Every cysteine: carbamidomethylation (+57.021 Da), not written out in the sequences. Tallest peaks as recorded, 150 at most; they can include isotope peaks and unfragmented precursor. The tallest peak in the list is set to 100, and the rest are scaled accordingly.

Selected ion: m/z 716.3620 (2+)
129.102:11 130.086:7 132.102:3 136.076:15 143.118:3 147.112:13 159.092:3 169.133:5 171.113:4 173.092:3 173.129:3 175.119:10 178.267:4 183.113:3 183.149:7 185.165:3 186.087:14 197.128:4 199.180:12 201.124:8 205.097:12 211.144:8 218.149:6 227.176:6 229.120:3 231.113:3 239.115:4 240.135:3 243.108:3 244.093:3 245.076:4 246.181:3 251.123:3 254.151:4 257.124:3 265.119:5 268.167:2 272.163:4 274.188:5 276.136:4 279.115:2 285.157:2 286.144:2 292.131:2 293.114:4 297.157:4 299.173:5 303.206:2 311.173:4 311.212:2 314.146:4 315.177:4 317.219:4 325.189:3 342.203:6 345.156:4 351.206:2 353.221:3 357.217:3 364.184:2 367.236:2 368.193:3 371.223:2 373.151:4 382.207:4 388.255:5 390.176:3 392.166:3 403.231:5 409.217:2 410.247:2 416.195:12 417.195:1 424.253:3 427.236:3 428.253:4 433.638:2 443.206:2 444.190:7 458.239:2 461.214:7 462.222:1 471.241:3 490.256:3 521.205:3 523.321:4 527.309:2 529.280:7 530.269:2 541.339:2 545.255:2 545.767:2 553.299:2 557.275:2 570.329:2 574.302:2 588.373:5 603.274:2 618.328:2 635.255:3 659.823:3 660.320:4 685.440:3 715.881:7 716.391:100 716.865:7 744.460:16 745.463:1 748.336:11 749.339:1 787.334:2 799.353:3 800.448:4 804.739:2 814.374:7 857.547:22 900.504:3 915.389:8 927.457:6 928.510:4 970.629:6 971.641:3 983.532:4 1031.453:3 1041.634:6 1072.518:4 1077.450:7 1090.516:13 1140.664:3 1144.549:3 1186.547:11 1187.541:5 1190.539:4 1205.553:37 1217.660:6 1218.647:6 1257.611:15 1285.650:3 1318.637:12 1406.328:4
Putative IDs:
1. ILDYLCDLTGVK with a sodium ion in place of a proton (+21.982 Da); the site is not settled: 0.90
Protein: Uncharacterized protein (g.23426, A0A1B6EKV8) | Residues: 83-94
Ion assignments:
129.102 y1-H2O
130.086 y1-NH3
136.076 immonium Y
147.112 y1
199.180 a2
227.176 b2
246.181 y2
254.151 internal LTG-H2O
272.163 internal LTG
303.206 y3
342.203 b3
545.767 y9²⁺
603.274 y10²⁺
659.823 y11²⁺
814.374 y7
915.389 b7
927.457 y8
1072.518 y9-H2O
1090.516 y9
1186.547 b10
1187.541 b10 iso1
1205.553 y10
1318.637 y11

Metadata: Conditions of this sample: organism: Cuerna striata; material: spermatostyles (pooled from several males); extract: SDS-PAGE gel slice, in-gel tryptic digest; fraction: gel slice 2. Protease for the digest: trypsin. Acquisition was done on Orbitrap Fusion Lumos.